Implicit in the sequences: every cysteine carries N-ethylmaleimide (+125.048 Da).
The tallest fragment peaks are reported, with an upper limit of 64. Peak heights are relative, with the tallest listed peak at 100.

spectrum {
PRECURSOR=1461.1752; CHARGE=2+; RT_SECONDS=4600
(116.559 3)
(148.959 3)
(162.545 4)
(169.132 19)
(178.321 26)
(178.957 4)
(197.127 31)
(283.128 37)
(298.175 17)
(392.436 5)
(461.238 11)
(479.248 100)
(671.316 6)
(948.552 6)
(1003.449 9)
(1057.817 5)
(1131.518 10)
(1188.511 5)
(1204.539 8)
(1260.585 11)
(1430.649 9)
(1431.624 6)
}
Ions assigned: y2 283.128, y4 479.248, b8 671.316, b11 1003.449, b13 1131.518, b17 1430.649, y4-18 461.238, int(PV-28) 169.132, int(PV) 197.127, int(SIP) 298.175
Hits:
1) APGGPFGSFGQGAGAGNGPSGAGNGAGSSIPVTY (60%)
Neutral mass: 2920.336 Da

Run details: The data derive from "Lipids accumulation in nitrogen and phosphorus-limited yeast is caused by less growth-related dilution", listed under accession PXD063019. The study covers Yarrowia lipolytica and Rhodotorula toruloides. Conditions of this sample: strain: IFO0880; material: cells; method: label-free data-dependent acquisition, Orbitrap Fusion Lumos. The protein sample was treated with trypsin for digestion. Dissociation method: HCD.